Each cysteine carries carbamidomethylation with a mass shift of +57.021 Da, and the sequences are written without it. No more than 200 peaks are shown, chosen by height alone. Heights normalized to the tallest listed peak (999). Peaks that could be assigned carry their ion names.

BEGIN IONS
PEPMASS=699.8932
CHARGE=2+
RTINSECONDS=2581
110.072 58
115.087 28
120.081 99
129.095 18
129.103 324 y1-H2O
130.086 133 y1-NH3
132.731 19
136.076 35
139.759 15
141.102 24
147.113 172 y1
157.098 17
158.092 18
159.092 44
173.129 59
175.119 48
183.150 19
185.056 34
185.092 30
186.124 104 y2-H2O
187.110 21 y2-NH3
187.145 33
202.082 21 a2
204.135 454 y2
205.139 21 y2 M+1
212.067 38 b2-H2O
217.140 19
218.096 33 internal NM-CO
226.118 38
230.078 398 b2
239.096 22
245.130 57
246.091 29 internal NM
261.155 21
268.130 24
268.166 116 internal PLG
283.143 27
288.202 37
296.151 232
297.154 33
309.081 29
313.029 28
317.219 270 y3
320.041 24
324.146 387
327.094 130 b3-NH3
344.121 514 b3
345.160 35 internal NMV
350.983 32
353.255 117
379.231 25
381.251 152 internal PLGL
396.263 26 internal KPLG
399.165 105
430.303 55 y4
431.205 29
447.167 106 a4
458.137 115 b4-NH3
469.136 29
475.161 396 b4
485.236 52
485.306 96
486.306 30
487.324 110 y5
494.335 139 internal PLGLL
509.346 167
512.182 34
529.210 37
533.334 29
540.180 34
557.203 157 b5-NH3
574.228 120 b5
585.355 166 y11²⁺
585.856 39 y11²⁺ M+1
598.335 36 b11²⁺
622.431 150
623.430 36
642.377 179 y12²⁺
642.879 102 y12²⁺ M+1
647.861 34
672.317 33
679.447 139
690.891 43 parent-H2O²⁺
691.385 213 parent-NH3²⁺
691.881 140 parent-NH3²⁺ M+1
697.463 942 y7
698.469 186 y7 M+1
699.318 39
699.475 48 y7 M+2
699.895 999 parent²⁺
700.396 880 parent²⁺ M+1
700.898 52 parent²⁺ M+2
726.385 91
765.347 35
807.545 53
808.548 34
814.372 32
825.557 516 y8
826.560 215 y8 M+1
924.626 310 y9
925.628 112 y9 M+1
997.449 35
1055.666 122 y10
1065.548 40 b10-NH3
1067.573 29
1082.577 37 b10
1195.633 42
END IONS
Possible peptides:
- DNNMVKPLGLLGK (0.99)
Mods: none
Elemental formula: C61H107N17O18S
Monoisotopic mass: 1397.7701 Da
Precursor error: +1.3 ppm
Matched intensity: 75%
Protein: Retinoic acid early transcript 1E (RAET1E, Q8TD07)
Organism: Homo sapiens
Observed mass: 1397.772 Da
Order not fixed by the main ion series: P7-L8

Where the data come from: Material from Homo sapiens was analysed. The technique used to fragment the peptides was HCD.